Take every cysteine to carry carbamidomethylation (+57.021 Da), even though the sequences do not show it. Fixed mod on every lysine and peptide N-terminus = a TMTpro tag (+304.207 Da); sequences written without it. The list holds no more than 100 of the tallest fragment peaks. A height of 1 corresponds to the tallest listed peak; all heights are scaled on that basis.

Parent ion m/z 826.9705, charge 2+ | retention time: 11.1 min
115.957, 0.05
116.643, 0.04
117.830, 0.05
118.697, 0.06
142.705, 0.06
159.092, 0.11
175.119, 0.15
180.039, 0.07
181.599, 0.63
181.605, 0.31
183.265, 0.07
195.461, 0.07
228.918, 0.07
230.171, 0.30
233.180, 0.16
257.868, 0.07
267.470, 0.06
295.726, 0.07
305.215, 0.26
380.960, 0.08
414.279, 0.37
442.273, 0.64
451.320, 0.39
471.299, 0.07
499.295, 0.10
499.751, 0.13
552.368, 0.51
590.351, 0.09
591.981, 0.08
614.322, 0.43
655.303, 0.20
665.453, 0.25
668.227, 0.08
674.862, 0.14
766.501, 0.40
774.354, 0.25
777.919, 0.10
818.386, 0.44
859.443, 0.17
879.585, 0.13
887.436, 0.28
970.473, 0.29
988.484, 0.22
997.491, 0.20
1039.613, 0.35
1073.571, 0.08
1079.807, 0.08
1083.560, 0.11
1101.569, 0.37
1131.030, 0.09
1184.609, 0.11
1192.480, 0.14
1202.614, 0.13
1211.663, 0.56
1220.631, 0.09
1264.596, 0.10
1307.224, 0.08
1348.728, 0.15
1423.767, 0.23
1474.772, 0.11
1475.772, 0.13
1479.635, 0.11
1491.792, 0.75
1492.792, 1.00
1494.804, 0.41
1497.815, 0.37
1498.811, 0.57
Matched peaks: 305.215 -> tag ion | 414.279 -> a1 | 442.273 -> b1 | 451.320 -> y1 | 471.299 -> a2 | 499.295 -> b2 | 552.368 -> y2 | 614.322 -> b3 | 665.453 -> y3 | 766.501 -> y4 | 774.354 -> b4 | 859.443 -> a5 | 879.585 -> y5 | 887.436 -> b5 | 970.473 -> b6-H2O | 988.484 -> b6 | 1039.613 -> y6 | 1073.571 -> a7 | 1083.560 -> b7-H2O | 1101.569 -> b7 | 1184.609 -> b8-H2O | 1202.614 -> b8 | 1211.663 -> y8
Matches:
1) HGDCLTLTK (0.99)
PTMs: only the fixed ones | Formula: C59[13C]14H123N15[15N]4O21S | Mass error: +3.1 ppm | Bonds covered: 8 of 8 | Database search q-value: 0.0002 | Taxon: Mus musculus | Measured neutral mass: 1651.926 Da

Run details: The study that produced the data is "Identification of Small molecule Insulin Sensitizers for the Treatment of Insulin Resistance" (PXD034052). Biological source: Mus musculus. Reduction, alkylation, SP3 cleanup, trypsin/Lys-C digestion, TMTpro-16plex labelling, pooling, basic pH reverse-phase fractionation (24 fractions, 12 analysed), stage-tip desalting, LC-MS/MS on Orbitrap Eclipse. Sample conditions: multiplex: pooled TMTpro-16plex channels of mixed experimental conditions. Protease: trypsin. Tandem mass spectra were obtained on Orbitrap Eclipse by means of HCD fragmentation.